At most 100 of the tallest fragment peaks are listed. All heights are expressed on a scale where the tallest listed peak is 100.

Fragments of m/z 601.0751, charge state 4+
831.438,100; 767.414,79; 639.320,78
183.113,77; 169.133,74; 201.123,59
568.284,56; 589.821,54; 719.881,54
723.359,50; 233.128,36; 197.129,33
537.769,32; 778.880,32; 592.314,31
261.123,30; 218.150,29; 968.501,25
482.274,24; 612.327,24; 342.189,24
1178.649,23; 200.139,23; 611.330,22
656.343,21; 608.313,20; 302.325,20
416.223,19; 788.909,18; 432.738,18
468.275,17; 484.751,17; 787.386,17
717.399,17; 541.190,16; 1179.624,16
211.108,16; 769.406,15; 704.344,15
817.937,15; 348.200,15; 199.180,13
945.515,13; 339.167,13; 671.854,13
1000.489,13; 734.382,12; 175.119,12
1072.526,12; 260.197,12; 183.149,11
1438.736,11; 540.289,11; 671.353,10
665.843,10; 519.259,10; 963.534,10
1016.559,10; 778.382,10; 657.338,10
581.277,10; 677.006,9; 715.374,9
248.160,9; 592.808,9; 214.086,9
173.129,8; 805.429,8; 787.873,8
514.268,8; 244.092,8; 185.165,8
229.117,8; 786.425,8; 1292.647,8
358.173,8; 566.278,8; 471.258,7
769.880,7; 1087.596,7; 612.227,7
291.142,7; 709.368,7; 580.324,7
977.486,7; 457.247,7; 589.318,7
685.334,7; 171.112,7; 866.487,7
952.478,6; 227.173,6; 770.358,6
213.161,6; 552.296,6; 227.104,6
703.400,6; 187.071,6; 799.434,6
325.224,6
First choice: ARNPEAKPVPYPIHPSNC(cam)IIK
Probability: 99%
Not ruled out: none found
Mods: carbamidomethylation on C18
Monoisotopic mass: 2400.2736 Da
Explained intensity: 43%
Bond coverage: 13 of 20
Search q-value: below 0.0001
Order taken from the database: A1-N3, P4-E5, P12-I13, S16-C18, I20-K21
Labelled peaks: 260.197: y2, 734.382: y6, 831.438: y7, 416.223: y7(2+), 968.501: y8, 484.751: y8(2+), 1178.649: y10, 589.821: y10(2+), 671.353: y11(2+), 1438.736: y12, 719.881: y12(2+), 769.406: y13(2+), 817.937: y14(2+), 342.189: b3, 568.284: b5, 639.320: b6, 767.414: b7, 432.738: b8(2+), 963.534: b9, 482.274: b9(2+), 612.327: b11(2+), 717.399: b13(2+), 677.006: b18(3+), 945.515: b9-18, 540.289: a5, 611.330: a6, 325.224: internal-KPV, 348.200: internal-PIH, 457.247: internal-PVPY, 471.258: internal-PYPI, 685.334: internal-PSNC(cam)II, 671.854: y11(2+) iso1
Likely interfering peptide: EVQDENAALKDELEAK (3+), giving 218.150: y2, 229.117: b2, 589.318: y5, 704.344: y6, 1016.559: y9, 1087.596: y10

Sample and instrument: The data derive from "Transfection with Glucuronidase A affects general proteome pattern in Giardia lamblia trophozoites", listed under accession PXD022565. The sample was sourced from Giardia duodenalis assemblage B. Recorded for this sample: strain: WBC6; material: trophozoites; genotype: wild type (untransfected); medium: modified TYI-S-33. Digest: trypsin. Mass spectrometer: Q Exactive HF. Fragmentation method: HCD.